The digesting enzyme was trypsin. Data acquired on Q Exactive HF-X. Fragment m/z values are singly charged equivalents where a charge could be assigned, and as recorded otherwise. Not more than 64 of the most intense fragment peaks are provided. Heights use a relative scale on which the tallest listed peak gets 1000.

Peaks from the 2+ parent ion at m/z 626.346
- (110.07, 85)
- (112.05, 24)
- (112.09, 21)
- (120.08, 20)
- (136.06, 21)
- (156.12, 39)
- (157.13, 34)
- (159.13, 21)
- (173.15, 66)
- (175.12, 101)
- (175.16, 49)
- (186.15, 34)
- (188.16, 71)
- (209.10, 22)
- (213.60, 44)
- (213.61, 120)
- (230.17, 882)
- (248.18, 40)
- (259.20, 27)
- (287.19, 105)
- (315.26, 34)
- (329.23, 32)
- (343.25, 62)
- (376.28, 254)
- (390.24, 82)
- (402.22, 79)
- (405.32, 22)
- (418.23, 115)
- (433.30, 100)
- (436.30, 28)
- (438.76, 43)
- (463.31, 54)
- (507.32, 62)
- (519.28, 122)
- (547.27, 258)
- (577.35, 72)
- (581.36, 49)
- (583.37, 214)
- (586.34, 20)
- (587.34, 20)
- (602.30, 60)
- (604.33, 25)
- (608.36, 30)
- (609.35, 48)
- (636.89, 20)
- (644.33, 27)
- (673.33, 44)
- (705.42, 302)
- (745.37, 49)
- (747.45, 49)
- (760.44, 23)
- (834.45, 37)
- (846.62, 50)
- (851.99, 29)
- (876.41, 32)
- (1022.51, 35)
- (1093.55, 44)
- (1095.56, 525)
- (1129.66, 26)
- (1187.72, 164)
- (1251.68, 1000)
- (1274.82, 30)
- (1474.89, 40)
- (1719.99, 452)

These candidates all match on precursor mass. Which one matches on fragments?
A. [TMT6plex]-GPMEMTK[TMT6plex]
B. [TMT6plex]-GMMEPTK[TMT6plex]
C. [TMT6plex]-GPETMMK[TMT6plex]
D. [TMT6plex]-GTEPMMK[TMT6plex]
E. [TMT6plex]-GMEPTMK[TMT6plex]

E, [TMT6plex]-GMEPTMK[TMT6plex]. Ion types: b and y; matched: 5 for A, 5 for B, 5 for C, 5 for D and 11 for E.

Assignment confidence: confident, 99%
Identified fragments:
mz,ion
230.17,tag ion
259.20,a1
287.19,b1
376.28,y1
390.24,a2
418.23,b2
507.32,y2
519.28,a3
547.27,b3
608.36,y3
644.33,b4
705.42,y4
745.37,b5
834.45,y5
876.41,b6
1251.68,p